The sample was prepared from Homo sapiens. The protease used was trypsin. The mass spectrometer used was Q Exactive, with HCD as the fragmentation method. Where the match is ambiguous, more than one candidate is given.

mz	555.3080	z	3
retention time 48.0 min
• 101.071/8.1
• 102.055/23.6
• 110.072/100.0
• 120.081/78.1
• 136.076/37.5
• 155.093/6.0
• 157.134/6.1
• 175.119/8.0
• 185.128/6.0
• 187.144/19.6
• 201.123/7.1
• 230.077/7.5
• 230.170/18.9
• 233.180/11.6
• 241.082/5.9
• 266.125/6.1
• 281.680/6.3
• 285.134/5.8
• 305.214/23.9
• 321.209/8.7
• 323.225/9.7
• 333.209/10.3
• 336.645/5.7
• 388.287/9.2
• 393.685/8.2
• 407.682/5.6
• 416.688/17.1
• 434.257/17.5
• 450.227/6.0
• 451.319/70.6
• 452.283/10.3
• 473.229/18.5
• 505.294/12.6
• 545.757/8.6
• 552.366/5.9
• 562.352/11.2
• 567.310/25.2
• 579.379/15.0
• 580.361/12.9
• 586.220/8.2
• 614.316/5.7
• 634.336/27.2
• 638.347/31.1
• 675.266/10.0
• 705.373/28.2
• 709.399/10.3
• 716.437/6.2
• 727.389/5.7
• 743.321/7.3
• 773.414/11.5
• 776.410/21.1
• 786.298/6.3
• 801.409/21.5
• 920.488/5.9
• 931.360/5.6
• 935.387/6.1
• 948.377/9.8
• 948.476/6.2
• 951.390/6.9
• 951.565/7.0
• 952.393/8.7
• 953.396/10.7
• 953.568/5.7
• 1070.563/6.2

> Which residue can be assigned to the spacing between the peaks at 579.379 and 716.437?
The spacing of 137.058 matches histidine (H), whose residue mass is 137.059.

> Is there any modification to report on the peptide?
Modified: yes (a TMTpro tag on the N-terminus and a TMTpro tag on K8).

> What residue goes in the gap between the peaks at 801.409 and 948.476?
The two peaks differ by 147.067; this matches phenylalanine (F), residue mass 147.068.

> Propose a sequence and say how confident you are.
[+304.2071]-FDAYFHQK[+304.2071]
Conf.: 99%
Other contenders: none

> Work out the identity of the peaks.
  101.071 imm Q
  110.072 imm H
  120.081 imm F
  136.076 imm Y
  266.125 internal HQ
  281.680 y2-NH3^2
  285.134 internal FH
  305.214 tag ion
  451.319 y1
  452.283 b1
  562.352 y2-NH3
  567.310 b2
  579.379 y2
  638.347 b3
  716.437 y3
  773.414 a4
  801.409 b4
  920.488 a5
  948.476 b5